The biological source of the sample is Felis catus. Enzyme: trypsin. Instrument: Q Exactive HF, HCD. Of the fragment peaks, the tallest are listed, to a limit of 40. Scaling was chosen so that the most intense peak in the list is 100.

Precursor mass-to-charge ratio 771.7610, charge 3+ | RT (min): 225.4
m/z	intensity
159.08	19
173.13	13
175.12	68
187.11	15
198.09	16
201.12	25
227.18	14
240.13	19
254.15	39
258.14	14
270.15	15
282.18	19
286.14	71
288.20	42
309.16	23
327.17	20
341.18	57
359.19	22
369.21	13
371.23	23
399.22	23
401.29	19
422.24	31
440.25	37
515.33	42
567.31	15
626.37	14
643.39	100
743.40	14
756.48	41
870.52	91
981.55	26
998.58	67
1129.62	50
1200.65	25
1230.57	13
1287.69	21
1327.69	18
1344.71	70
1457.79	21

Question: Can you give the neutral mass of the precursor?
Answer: 2312.261 Da, where the mass equals 3 times (m/z − 1.00728).

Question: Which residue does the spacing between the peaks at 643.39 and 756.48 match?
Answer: Spacing 113.09 -> leucine or isoleucine (L/I), residue mass 113.08.

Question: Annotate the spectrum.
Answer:
mz,ion
159.08,b2
173.13,int. SI-CO
175.12,y1
187.11,int. SV
201.12,int. SI
227.18,int. IL
240.13,int. LGS-H2O
254.15,b3-H2O
258.14,int. LGS
286.14,int. LGD
288.20,y2
341.18,b4-H2O
359.19,b4
371.23,int. ILGS
399.22,int. LGDI
401.29,y3
440.25,b5-H2O
515.33,y4
626.37,y5-NH3
643.39,y5
743.40,b8
756.48,y6
870.52,y7
981.55,y8-NH3
998.58,y8
1129.62,y9
1200.65,y10
1287.69,y11
1327.69,y12-NH3
1344.71,y12
1457.79,y13

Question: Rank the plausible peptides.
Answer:
1. ASISVLGDILGSAMQNIQNLLR - 99%

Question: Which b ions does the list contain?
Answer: b2, b4 and b8.